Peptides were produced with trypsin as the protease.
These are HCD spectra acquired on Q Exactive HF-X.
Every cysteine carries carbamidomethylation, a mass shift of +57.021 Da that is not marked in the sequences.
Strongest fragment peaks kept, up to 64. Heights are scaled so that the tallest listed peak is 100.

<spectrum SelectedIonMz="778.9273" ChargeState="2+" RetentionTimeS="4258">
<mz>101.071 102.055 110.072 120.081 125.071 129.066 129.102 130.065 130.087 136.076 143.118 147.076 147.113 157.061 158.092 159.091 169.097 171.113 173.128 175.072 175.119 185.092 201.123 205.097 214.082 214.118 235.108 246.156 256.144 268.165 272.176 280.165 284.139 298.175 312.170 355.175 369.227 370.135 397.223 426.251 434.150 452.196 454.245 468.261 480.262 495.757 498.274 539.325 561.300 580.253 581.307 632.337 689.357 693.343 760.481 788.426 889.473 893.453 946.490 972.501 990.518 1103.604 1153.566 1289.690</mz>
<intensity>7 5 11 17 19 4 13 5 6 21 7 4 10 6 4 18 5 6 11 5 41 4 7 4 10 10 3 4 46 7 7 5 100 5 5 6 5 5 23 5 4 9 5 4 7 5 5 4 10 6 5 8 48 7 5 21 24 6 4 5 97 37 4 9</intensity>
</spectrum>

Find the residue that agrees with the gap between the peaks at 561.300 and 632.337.
Gap: 71.037 | Match: alanine (A) | Residue mass: 71.037

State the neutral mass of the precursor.
Take the m/z, subtract 1.00728, multiply what remains by 2, and you get 1555.840 Da.

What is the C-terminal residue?
That is arginine (R).

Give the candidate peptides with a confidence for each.
VAPWITTVGAGTLDR (0.99)

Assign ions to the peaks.
101.07 [internal GA-CO] | 129.07 [internal GA] | 143.12 [a2] | 158.09 [y1-NH3] | 159.09 [immonium W] | 169.10 [internal AP] | 171.11 [b2] | 173.13 [internal TV-CO] | 175.12 [y1] | 201.12 [internal TV] | 256.14 [internal PW-CO] | 268.17 [b3] | 284.14 [internal PW] | 355.18 [internal APW] | 397.22 [internal PWI] | 426.25 [a4] | 454.25 [b4] | 468.26 [internal APWI] | 498.27 [internal PWIT] | 561.30 [y5] | 632.34 [y6] | 689.36 [y7] | 788.43 [y8] | 889.47 [y9] | 972.50 [y10-H2O] | 990.52 [y10] | 1103.60 [y11] | 1289.69 [y12]

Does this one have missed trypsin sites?
No site was missed.

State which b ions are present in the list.
b2, b3 and b4.

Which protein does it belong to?
Subtilisin-like protease SBT1.7 (SBT1.7, O65351), residues 325 to 339 (shared; other genes: 3).

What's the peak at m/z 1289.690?
The annotation at m/z 1289.690 is y12, which stands for the last 12 residues (WITTVGAGTLDR), charge 1+.